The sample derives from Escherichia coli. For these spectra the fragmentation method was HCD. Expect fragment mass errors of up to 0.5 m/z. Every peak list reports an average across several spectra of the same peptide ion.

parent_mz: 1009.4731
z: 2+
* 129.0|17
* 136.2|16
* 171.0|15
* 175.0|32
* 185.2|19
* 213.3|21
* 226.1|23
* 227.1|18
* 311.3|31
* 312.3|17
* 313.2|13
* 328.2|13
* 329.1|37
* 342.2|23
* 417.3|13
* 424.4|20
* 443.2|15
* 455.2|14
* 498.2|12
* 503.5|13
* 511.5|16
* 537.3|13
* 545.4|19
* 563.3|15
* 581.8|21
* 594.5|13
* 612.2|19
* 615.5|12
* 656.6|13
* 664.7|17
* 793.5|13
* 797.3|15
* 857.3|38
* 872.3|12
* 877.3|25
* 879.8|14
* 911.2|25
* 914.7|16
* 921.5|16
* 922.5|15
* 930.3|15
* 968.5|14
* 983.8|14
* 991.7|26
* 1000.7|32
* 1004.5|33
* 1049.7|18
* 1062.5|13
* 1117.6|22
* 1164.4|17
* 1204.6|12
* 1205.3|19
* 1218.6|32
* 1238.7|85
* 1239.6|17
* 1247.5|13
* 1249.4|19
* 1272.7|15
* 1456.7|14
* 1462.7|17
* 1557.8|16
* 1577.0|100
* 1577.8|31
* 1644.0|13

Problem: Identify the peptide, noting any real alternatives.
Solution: {"DILVDDETLFEFYDQR": "confident"}

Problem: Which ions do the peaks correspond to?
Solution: imm. Y = 136.2 | y1 = 175.0 | b3 = 342.2 | y4-H2O = 563.3 | y6 = 857.3 | precursor-H2O²⁺ = 1000.7 | y7 = 1004.5 | y8 = 1117.6 | y9 = 1218.6 | b11-H2O = 1272.7 | y11 = 1462.7 | y12 = 1577.8

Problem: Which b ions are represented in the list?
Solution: b3.

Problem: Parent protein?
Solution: ATP-dependent RNA helicase HrpA (hrpA, P43329), residues 787 to 802.